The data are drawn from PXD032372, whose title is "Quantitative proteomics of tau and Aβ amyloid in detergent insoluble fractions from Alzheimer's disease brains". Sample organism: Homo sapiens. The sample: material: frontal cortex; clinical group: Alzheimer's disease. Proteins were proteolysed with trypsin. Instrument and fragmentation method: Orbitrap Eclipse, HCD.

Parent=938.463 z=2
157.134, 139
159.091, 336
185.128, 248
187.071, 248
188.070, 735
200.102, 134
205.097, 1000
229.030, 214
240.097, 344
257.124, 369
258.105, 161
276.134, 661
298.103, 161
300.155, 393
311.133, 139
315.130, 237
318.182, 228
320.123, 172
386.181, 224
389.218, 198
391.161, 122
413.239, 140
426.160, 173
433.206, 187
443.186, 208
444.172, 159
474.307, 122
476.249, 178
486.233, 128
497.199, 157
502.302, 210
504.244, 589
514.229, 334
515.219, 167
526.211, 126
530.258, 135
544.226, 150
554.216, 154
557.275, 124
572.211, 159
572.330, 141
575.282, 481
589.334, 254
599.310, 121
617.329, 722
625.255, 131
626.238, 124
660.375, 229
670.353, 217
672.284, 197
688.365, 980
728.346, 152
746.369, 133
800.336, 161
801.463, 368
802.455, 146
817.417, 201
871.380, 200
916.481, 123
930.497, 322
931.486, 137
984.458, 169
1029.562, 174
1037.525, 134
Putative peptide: LADFGLAIEVEGEQQAW
Estimated confidence: 99%
Formula: C85H126N20O28
Calculated monoisotopic mass: 1874.9050 Da
Species: Homo sapiens
Cleavage: one end was not made by the enzyme
Residues whose order the peaks leave open: L1-A2, F4-G5, I8-E9, E11-Q15
What each peak is:
157.13,a2
159.09,imm(W)
185.13,b2
187.07,int. AD
200.10,int. QA
205.10,y1
257.12,int. QQ
276.13,y2
300.16,b3
315.13,int. GEQ
318.18,int. FGL
320.12,int. DFG
386.18,y3-H2O
389.22,int. FGLA
391.16,int. ADFG
413.24,int. AIEV
433.21,int. DFGL
443.19,int. GEQQ
444.17,int. EGEQ
476.25,a5
486.23,b5-H2O
504.24,b5
515.22,y4-NH3
589.33,a6
617.33,b6
660.38,a7
670.35,b7-H2O
688.37,b7
930.50,b9
1029.56,b10